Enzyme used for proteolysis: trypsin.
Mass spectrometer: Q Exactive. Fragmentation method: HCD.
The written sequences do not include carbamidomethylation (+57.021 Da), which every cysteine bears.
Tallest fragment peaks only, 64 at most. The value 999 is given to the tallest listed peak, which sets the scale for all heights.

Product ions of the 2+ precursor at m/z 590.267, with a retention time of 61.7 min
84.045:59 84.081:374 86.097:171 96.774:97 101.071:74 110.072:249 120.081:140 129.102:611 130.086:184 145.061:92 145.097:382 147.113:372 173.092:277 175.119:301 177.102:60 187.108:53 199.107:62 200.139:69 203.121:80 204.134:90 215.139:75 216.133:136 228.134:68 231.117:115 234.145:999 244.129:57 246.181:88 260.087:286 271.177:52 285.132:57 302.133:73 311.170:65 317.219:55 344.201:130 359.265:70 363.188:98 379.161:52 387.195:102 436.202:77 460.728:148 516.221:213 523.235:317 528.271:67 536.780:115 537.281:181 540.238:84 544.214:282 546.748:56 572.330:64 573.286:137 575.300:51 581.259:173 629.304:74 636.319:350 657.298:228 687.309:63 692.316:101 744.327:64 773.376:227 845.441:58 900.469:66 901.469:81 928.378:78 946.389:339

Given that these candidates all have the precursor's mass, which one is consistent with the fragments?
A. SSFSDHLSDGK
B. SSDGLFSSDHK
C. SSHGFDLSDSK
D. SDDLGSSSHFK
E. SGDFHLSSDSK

E.

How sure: 99%
Ions assigned:
147.113  y_1 +K
234.145  y_2 +S
436.202  y_4 +SD
523.235  y_5 +S
636.319  y_6 +L
773.376  y_7 +H
387.195  y_7 2+
460.728  y_8 2+ +F
546.748  y_10 2+ +GD
145.061  b_2 +SG
260.087  b_3 +D
544.214  b_5 +FH
657.298  b_6 +L
744.327  b_7 +S
946.389  b_9 +SD
129.102  y_1-H2O
130.086  y_1-NH3
216.133  y_2-H2O
928.378  b_9-H2O
516.221  a_5
629.304  a_6
581.259  precursor-H2O 2+
285.132  int(FH)
84.081  imm K-NH3
86.097  imm L/I
110.072  imm H
120.081  imm F